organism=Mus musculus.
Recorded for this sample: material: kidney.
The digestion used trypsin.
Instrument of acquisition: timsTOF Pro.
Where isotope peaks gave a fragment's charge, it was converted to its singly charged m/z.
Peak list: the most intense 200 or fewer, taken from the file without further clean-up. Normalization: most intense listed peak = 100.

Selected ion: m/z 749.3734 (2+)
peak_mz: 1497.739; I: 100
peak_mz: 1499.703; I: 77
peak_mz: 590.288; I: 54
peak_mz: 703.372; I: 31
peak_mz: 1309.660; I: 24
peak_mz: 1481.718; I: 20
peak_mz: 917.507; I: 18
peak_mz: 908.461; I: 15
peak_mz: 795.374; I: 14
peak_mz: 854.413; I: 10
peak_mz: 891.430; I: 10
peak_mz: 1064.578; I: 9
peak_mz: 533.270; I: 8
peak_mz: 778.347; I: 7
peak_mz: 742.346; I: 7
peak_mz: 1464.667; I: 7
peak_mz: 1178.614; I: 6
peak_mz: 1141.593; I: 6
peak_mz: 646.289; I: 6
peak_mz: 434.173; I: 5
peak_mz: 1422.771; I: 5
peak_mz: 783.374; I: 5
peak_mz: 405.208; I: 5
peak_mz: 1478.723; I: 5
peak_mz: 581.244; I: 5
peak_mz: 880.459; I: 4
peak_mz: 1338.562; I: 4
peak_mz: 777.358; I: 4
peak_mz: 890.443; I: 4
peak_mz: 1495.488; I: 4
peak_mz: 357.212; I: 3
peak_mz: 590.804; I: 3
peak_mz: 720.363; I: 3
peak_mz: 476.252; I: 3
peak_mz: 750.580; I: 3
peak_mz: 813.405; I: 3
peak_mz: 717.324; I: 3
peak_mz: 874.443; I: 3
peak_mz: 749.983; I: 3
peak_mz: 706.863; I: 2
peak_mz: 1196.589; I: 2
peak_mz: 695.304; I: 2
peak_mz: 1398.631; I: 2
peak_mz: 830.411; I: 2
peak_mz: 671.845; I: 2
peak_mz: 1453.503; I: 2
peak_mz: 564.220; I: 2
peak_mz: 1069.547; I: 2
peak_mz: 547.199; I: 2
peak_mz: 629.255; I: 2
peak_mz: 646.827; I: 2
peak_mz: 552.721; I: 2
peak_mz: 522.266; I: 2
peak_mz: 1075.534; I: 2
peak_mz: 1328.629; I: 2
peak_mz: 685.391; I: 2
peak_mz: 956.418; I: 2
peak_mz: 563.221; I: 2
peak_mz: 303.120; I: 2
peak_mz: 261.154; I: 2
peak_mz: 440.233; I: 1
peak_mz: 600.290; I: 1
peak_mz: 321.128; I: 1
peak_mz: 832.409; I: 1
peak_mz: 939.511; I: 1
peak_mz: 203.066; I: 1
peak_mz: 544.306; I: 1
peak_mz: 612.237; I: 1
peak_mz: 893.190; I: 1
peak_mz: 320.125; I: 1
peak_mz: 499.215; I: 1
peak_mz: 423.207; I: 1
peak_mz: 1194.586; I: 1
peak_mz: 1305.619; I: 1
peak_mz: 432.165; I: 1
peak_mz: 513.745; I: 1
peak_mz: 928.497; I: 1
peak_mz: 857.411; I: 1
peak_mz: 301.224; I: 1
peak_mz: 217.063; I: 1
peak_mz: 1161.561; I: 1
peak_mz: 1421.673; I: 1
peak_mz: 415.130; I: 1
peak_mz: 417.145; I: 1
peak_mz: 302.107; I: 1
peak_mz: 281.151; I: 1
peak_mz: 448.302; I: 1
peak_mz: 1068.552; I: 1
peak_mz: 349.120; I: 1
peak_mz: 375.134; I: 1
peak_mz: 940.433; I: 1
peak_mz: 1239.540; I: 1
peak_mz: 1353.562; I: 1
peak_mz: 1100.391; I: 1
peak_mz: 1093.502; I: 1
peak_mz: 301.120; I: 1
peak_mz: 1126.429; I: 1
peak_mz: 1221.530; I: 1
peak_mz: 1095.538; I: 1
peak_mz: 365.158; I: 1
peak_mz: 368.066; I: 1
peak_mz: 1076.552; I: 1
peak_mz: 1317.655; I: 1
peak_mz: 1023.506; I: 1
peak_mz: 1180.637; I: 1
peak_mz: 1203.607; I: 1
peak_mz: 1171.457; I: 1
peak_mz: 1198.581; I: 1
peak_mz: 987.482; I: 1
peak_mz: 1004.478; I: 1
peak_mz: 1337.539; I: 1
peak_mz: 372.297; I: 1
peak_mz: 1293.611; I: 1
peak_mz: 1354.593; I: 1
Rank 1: STMNFK[hydroxyisobutyryl]IGGATER
Estimated confidence: highly likely
Calculated mass: 1496.7293 Da; Cleavages seen: 10 of 12; Protein match: Fumarate hydratase, mitochondrial (Fh, P97807); Position in protein: 72-84; Protein's organism: Mus musculus; Precursor neutral mass: 1496.732 Da
Peak assignments: 405.21 is y3, 476.25 is y4, 533.27 is y5, 590.29 is y6, 703.37 is y7, 917.51 is y8, 1064.58 is y9, 1178.61 is y10, 1309.66 is y11, 320.13 is b3, 434.17 is b4, 581.24 is b5, 795.37 is b6, 908.46 is b7, 1194.59 is b11, 646.83 is y11-NH3++, 417.15 is b4-NH3, 563.22 is b5-H2O, 564.22 is b5-NH3, 777.36 is b6-H2O, 778.35 is b6-NH3, 890.44 is b7-H2O, 891.43 is b7-NH3, 1004.48 is b9-H2O, 1075.53 is b10-H2O, 1305.62 is b12-H2O, 880.46 is a7, 1497.74 is precursor